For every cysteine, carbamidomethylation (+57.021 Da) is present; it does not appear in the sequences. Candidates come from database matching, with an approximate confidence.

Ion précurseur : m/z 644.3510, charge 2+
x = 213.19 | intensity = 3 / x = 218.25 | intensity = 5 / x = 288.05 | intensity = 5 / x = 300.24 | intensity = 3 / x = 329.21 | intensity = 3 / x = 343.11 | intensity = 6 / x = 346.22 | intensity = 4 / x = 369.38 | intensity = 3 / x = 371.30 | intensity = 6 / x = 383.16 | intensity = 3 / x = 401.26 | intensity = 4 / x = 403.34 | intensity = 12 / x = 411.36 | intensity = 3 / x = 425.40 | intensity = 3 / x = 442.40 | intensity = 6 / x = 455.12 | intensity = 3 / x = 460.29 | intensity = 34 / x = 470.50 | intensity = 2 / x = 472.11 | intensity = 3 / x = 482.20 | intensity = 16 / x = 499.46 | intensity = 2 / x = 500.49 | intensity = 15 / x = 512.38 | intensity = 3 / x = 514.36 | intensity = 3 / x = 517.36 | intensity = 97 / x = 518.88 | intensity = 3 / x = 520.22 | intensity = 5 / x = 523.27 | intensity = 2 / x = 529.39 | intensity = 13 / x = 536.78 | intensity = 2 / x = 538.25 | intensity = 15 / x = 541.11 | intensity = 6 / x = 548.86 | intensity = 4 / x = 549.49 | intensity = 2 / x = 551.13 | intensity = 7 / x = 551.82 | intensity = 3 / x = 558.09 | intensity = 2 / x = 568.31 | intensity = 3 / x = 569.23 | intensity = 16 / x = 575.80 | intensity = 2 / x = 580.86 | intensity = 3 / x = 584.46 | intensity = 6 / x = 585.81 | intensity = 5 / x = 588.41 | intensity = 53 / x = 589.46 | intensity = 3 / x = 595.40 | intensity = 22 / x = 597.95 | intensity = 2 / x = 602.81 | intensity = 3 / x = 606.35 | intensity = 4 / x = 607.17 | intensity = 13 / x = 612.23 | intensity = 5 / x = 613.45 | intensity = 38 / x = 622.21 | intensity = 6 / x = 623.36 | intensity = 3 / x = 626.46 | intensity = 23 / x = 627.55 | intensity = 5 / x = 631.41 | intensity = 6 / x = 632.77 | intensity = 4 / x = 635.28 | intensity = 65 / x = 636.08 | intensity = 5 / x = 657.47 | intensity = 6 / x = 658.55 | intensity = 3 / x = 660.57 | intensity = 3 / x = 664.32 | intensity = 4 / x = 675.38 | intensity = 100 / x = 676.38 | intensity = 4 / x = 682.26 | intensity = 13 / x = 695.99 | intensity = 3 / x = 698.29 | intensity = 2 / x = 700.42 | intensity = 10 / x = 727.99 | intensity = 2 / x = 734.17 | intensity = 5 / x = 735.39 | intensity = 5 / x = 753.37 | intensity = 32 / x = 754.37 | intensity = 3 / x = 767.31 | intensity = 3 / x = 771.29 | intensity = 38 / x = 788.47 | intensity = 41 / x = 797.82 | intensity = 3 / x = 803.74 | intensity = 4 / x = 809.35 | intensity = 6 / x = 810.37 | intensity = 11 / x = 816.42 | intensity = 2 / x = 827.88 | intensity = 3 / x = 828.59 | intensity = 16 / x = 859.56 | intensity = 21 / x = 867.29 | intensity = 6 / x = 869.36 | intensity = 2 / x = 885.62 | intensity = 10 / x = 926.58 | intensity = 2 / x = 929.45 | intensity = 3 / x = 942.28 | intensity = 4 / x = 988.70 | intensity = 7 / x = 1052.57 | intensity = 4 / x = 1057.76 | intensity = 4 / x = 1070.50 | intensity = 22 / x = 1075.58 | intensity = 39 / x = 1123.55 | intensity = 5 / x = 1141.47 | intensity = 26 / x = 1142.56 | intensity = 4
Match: VLSEALSAGGGQAK (confident)
Molecular formula: C54H94N16O20
Monoisotopic mass: 1286.6830 Da
Explained intensity: 62%
Bond coverage: 11 of 13
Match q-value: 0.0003
Residues the ladder does not order: V1-L2, A13-K14
Fragment matches:
b2: 213.19
y2: 218.25
b3: 300.24
y3: 346.22
a4: 401.26
y4: 403.34
b4-H2O: 411.36
y5: 460.29
b5-H2O: 482.20
y6: 517.36
y12-H2O^2+: 529.39
y12^2+: 538.25
y7: 588.41
y7 isotope: 589.46
b6-H2O: 595.40
b6: 613.45
p-H2O^2+: 635.28
y8-H2O: 657.47
y8: 675.38
y8 isotope: 676.38
b7: 700.42
y9: 788.47
b9-H2O: 810.37
b9: 828.59
y10: 859.56
b10: 885.62
b12-H2O: 1052.57
b12: 1070.50
y12: 1075.58
b13-H2O: 1123.55

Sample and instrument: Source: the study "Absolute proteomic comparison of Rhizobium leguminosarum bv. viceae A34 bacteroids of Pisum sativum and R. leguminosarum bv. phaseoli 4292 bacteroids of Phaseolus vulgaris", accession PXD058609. Sample details: material: root nodule bacteroids. The digesting enzyme was trypsin. Recorded with CID fragmentation (instrument: LTQ Orbitrap). Low-resolution MS/MS; allow 0.5 m/z on fragment masses.